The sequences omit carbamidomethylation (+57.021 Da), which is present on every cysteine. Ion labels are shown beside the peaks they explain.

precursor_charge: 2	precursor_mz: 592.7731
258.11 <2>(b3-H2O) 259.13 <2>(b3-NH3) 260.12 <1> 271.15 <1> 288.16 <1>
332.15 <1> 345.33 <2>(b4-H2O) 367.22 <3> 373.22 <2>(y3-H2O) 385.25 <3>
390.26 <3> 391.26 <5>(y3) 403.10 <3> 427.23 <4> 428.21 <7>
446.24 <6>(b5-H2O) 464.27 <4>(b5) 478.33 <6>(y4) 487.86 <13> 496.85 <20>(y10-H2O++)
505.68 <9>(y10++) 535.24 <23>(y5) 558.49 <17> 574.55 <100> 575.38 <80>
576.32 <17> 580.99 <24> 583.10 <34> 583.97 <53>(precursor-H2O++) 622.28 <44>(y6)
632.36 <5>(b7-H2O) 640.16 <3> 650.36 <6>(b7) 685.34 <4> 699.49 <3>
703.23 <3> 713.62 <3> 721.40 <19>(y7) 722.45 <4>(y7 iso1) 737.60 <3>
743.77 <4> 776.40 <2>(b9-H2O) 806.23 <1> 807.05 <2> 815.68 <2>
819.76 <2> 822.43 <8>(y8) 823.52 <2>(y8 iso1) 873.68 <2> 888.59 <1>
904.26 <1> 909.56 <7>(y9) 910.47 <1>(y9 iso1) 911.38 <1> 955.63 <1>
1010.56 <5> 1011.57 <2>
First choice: SSTSTVSGSSER, probability 99%
Mods: none
Molecular formula: C44H77N15O23
Calculated mass: 1183.5317 Da
Mass error: -0.0 ppm
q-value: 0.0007
Order taken from the database: S10-R12

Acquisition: Sample: Arabidopsis thaliana. Cleavage enzyme: trypsin. What were the spectra measured on? LTQ Orbitrap Velos. The fragment scans are low resolution (about ±0.5 m/z).